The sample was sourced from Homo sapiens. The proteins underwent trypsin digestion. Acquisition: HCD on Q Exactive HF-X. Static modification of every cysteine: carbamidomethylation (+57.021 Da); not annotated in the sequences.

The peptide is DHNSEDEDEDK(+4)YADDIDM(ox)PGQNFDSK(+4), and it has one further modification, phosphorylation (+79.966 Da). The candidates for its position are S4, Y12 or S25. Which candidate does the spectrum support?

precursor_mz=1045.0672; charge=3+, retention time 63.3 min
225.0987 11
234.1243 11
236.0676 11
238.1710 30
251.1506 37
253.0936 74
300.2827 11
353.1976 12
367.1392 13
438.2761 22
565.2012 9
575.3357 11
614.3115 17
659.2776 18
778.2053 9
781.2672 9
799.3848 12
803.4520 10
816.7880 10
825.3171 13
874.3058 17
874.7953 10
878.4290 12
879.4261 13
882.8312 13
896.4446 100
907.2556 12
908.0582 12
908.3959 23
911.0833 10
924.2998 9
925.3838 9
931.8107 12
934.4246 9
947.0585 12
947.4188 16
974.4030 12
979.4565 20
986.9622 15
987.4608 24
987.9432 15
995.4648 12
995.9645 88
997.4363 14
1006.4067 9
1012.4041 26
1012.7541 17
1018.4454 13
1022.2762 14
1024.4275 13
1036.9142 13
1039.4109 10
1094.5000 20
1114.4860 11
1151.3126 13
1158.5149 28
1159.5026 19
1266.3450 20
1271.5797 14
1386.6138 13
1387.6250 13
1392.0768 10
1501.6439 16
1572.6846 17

The modification lies on S4, hence DHNS(ph)EDEDEDK(+4)YADDIDM(ox)PGQNFDSK(+4). Ion evidence (b8+ at 1022.2762, b9+ at 1151.3126 and b10+ at 1266.3450) fits S4, not Y12. A fit to y2+ at 238.1710, y8+ at 896.4446 and y10+ at 1158.5149 is obtained with S4 and not with S25.

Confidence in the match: 99%
Labelled peaks: y8+ (896.44), b2+ (253.09), y2+ (238.17), y10+ (1158.51), p-H3PO4+++ (1012.40), y10-CH4SO+ (1094.50), b10+ (1266.35), int. PGQNFD (659.28), b14++ (874.31), y5+ (614.31), y14+ (1572.68), y13+ (1501.64), y11+ (1271.58), b8+ (1022.28), y12+ isotope (1387.63), b14-H3PO4++ (825.32), y8-NH3+ (879.43), b9+ (1151.31), y12+ (1386.61), b15-H3PO4++ (882.83), b3+ (367.14), y3+ (353.20), b7+ (907.26), y8-H2O+ (878.43), y7+ (799.38), b15++ (931.81), a2+ (225.10), b13++ (816.79), y24-H3PO4++ (1392.08), p-NH3+++ (1039.41), b12++ (781.27), y16++ (934.42), b6+ (778.21), b5-H3PO4+ (565.20), b8-H3PO4+ (924.30)